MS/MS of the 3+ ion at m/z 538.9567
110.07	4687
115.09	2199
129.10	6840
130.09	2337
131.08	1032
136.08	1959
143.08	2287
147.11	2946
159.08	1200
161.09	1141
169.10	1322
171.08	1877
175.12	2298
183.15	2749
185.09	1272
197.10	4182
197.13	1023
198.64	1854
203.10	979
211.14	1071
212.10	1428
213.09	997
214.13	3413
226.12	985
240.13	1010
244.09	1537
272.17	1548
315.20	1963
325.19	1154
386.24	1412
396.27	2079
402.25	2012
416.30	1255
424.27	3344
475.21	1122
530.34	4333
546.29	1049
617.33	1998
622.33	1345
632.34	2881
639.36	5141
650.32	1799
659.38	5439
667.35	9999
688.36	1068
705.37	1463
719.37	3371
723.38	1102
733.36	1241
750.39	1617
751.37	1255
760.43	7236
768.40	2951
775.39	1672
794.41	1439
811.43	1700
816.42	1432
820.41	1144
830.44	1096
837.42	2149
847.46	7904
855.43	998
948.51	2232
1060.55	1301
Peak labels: y1 = 147.11 | y3 = 416.30 | y4 = 530.34 | y5 = 659.38 | y6 = 760.43 | y7 = 847.46 | y8 = 948.51 | b2 = 214.13 | b6 = 667.35 | b7 = 768.40 | b8 = 855.43 | y1-H2O = 129.10 | y1-NH3 = 130.09 | y7-NH3 = 830.44 | b2-NH3 = 197.10 | b6-NH3 = 650.32 | b7-H2O = 750.39 | b7-NH3 = 751.37 | b8-H2O = 837.42 | a6 = 639.36 | int. PI-CO = 183.15 | int. PI = 211.14 | int. NE = 244.09 | int. PIN = 325.19
Best match: GRPINETSTENLRK
Chance of being right: 99%
Close rivals: none found
Chemical formula: C66H115N23O24
Monoisotopic mass: 1613.8485 Da
Mass error: -0.2 ppm
Bond coverage: 8 of 13
Residues whose order the peaks leave open: G1-R2, P3-E6, L12-R13

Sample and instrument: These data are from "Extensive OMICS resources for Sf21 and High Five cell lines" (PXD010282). Organisms in this study: Spodoptera frugiperda and Trichoplusia ni. Sample details: strain: Sf21; material: cells; extract: tryptic peptides, high pH reversed-phase prefractionated; method: MaxQuant Andromeda peak list, HCD FTMS. Protease used: trypsin. Fragment peaks have been charge-reduced to 1+ wherever their charge could be determined.